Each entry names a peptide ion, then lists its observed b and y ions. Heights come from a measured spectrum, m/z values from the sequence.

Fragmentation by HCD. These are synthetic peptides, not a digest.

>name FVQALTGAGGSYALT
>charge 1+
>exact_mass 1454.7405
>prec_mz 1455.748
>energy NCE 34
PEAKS
233.150 / 3 = y(2); 247.144 / 25 = b(2); 375.203 / 100 = b(3); 446.240 / 79 = b(4); 467.250 / 2 = y(4); 554.282 / 2 = y(5); 559.324 / 17 = b(5); 660.372 / 15 = b(6); 717.393 / 11 = b(7); 788.430 / 8 = b(8)
796.384 / 2 = y(9); 845.452 / 4 = b(9); 897.431 / 2 = y(10); 902.473 / 3 = b(10)

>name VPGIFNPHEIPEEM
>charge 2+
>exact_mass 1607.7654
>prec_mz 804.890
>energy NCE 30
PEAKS
150.058 / 19 = y(1); 197.128 / 16 = b(2); 254.150 / 21 = b(3); 279.101 / 10 = y(2); 367.234 / 9 = b(4); 496.253 / 20 = b(9)^2; 505.196 / 100 = y(4); 552.795 / 18 = b(10)^2; 601.322 / 7 = b(11)^2; 618.280 / 8 = y(5)
628.345 / 9 = b(6); 730.364 / 12 = b(13)^2; 755.356 / 19 = y(13)^2; 981.435 / 9 = y(8); 991.500 / 32 = b(9); 1104.584 / 59 = b(10); 1242.546 / 11 = y(10); 1412.651 / 10 = y(12)

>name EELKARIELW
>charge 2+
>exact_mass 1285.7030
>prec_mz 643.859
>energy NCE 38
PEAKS
205.097 / 66 = y(1); 259.092 / 67 = b(2); 318.181 / 24 = y(2); 364.208 / 4 = b(6)^2; 372.177 / 3 = b(3); 420.751 / 3 = b(7)^2; 458.274 / 11 = y(7)^2; 485.272 / 16 = b(8)^2; 500.271 / 1 = b(4); 514.816 / 5 = y(8)^2
541.814 / 6 = b(9)^2; 571.309 / 2 = b(5); 579.338 / 1 = y(9)^2; 716.409 / 19 = y(5); 727.410 / 13 = b(6); 787.446 / 100 = y(6); 840.494 / 8 = b(7); 915.541 / 81 = y(7); 969.536 / 39 = b(8); 1028.625 / 48 = y(8)
1082.620 / 10 = b(9); 1157.668 / 3 = y(9)

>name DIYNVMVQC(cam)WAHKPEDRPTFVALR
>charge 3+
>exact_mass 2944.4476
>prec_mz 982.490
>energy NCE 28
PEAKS
175.119 / 12 = y(1); 229.118 / 19 = b(2); 392.182 / 12 = b(3); 480.293 / 25 = y(8)^2; 506.225 / 31 = b(4); 537.806 / 12 = y(9)^2; 605.293 / 31 = b(5); 650.854 / 56 = y(11)^2; 714.902 / 25 = y(12)^2; 736.333 / 12 = b(6)
783.431 / 25 = y(13)^2; 818.950 / 19 = y(14)^2; 911.989 / 12 = y(15)^2; 959.578 / 12 = y(8); 992.005 / 38 = y(16)^2; 1056.034 / 62 = y(17)^2; 1105.568 / 62 = y(18)^2; 1171.088 / 100 = y(19)^2; 1220.622 / 19 = y(20)^2; 1277.644 / 19 = y(21)^2

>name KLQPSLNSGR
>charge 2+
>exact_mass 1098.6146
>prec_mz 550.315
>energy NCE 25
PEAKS
175.119 / 1 = y(1); 242.186 / 10 = b(2); 317.169 / 1 = y(6)^2; 319.172 / 3 = y(3); 365.696 / 4 = y(7)^2; 370.245 / 41 = b(3); 429.725 / 9 = y(8)^2; 433.215 / 4 = y(4); 486.267 / 2 = y(9)^2; 546.299 / 2 = y(5)
633.331 / 4 = y(6); 730.384 / 100 = y(7); 858.443 / 24 = y(8); 971.527 / 19 = y(9)

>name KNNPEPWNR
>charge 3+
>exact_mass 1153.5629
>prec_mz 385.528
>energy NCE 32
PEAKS
175.119 / 17 = y(1); 243.145 / 4 = b(2); 286.651 / 11 = y(4)^2; 289.162 / 10 = y(2); 357.188 / 40 = b(3); 454.241 / 16 = b(4); 475.241 / 22 = y(3); 572.294 / 100 = y(4); 583.283 / 2 = b(5)

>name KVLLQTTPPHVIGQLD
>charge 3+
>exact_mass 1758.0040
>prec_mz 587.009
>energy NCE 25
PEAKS
134.045 / 21 = y(1); 247.129 / 14 = y(2); 392.750 / 1 = b(7)^2; 454.339 / 2 = b(4); 488.267 / 1 = y(9)^2; 558.332 / 4 = b(10)^2; 582.397 / 2 = b(5); 607.866 / 6 = b(11)^2; 664.408 / 7 = b(12)^2; 683.445 / 2 = b(6)
692.919 / 8 = b(13)^2; 756.948 / 100 = b(14)^2; 784.493 / 5 = b(7); 813.490 / 27 = b(15)^2; 975.526 / 5 = y(9)

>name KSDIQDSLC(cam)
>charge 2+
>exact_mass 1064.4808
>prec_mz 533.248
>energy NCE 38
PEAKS
179.048 / 100 = y(1); 216.134 / 2 = b(2); 286.656 / 1 = b(5)^2; 292.133 / 9 = y(2); 331.161 / 7 = b(3); 444.245 / 7 = b(4); 572.304 / 7 = b(5); 687.331 / 10 = b(6); 774.363 / 10 = b(7); 887.447 / 4 = b(8)

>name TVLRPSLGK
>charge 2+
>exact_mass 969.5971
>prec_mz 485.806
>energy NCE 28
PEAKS
147.113 / 23 = y(1); 201.123 / 30 = b(2); 204.134 / 35 = y(2); 314.207 / 2 = b(3); 317.218 / 5 = y(3); 385.748 / 12 = y(7)^2; 412.753 / 2 = b(8)^2; 435.282 / 14 = y(8)^2; 470.309 / 19 = b(4); 501.303 / 16 = y(5)
567.361 / 2 = b(5); 654.393 / 11 = b(6); 657.404 / 15 = y(6); 767.477 / 39 = b(7); 770.488 / 100 = y(7); 824.499 / 45 = b(8); 869.557 / 5 = y(8)

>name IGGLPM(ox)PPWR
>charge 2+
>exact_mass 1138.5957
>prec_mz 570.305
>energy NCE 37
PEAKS
171.113 / 26 = b(2); 175.119 / 10 = y(1); 228.134 / 83 = b(3); 341.218 / 2 = b(4); 400.200 / 27 = y(6)^2; 458.251 / 5 = y(3); 555.304 / 77 = y(4); 702.339 / 8 = y(5); 799.392 / 100 = y(6); 969.497 / 6 = y(8)
1026.519 / 21 = y(9)